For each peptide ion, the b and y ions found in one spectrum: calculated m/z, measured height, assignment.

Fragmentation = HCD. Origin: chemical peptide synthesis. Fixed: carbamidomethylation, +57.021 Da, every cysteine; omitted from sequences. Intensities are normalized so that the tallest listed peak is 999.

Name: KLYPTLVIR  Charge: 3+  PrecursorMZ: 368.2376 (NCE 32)
175.12 469 y1
194.14 22 y3++
242.19 37 b2
288.20 614 y2
387.27 999 y3
405.25 403 b3
500.36 456 y4
502.30 58 b4
601.40 101 y5
603.35 131 b5
716.43 50 b6

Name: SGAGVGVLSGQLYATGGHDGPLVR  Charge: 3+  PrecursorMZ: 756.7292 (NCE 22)
145.06 16 b2
175.12 53 y1
273.12 181 b4
372.19 424 b5
429.21 73 b6
528.28 139 b7
540.28 22 y11++
541.35 38 y5
621.81 45 y12++
641.36 89 b8
678.36 35 y13++
728.39 95 b9
742.39 512 y14++
770.90 253 y15++
814.41 442 y16++
864.42 658 b19++
870.96 613 y17++
907.47 28 y9
913.47 59 b11
920.49 147 y18++
949.00 999 y19++
998.53 71 y20++
1027.04 33 y21++

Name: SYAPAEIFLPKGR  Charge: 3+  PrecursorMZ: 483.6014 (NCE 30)
175.12 29 y1
229.15 97 y4++
232.14 45 y2
251.10 867 b2
285.69 13 y5++
322.14 137 b3
359.22 43 y6++
360.24 32 y3
415.77 86 y7++
457.29 751 y4
480.29 169 y8++
515.81 276 y9++
564.33 999 y10++
570.37 337 y5
599.85 510 y11++
619.27 6 b6
681.38 6 y12++
717.44 801 y6
830.52 357 y7
959.57 274 y8
1030.60 250 y9
1127.66 7 y10

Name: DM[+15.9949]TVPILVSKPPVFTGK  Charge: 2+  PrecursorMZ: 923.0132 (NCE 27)
147.11 14 y1
204.13 42 y2
263.07 269 b2
305.18 59 y3
364.12 404 b3
452.25 57 y4
463.19 245 b4
560.24 16 b5
586.86 46 y11++
643.40 5 y12++
648.37 25 y6
673.32 36 b6
691.92 810 y13++
741.46 70 y14++
745.42 575 y7
786.41 47 b7
791.98 36 y15++
865.50 23 y16++
873.52 75 y8
885.48 52 b8
960.55 222 y9
972.51 13 b9
1059.62 164 y10
1100.60 9 b10
1172.70 150 y11
1285.79 30 y12
1382.84 999 y13
1393.78 5 b13
1481.91 10 y14
1582.96 7 y15

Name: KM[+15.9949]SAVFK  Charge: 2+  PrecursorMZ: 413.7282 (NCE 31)
147.11 999 y1
294.18 689 y2
533.28 448 b5
551.32 462 y5
680.34 109 b6
698.35 272 y6

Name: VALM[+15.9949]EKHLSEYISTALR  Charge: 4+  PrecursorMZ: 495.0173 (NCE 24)
171.11 65 b2
175.12 34 y1
230.65 37 y4++
274.16 77 y5++
284.20 21 b3
288.20 82 y2
330.71 10 y6++
359.24 186 y3
431.23 45 b4
439.89 14 b11+++
460.29 287 y4
469.76 11 b8++
473.26 17 y12+++
476.76 8 y8++
477.58 13 b12+++
506.59 33 b13+++
513.28 29 b9++
540.28 10 b14+++
547.32 659 y5
560.27 29 b5
577.80 221 b10++
602.99 26 y15+++
626.66 10 y16+++
659.33 999 b11++
715.87 155 b12++
759.39 16 b13++
1154.59 8 b10

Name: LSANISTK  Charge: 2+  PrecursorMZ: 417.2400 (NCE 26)
147.11 23 y1
201.12 176 b2
248.16 44 y2
272.16 1 b3
317.18 11 y6++
335.19 142 y3
360.70 9 y7++
386.20 43 b4
448.28 56 y4
499.29 6 b5
562.32 121 y5
633.36 612 y6
720.39 999 y7

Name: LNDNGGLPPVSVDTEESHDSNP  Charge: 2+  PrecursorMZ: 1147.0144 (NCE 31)
116.07 17 y1
228.13 82 b2
343.16 72 b3
457.20 93 b4
514.23 47 b5
569.23 88 y5
571.25 122 b6
684.33 141 b7
756.83 21 y14++
785.31 48 y7
805.35 243 y15++
914.35 33 y8
977.51 52 b10
1015.40 155 y9
1130.42 99 y10
1229.49 31 y11
1316.52 153 y12
1415.59 29 y13
1512.64 168 y14
1609.70 999 y15
1722.78 28 y16

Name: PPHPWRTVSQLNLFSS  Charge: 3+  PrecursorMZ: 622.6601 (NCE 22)
106.05 109 y1
193.08 425 y2
340.15 50 y3
453.23 11 y4
593.81 14 b10++
650.35 35 b11++
707.37 249 b12++
763.91 859 b13++
837.45 999 b14++
872.45 76 b7
880.97 205 b15++
971.52 13 b8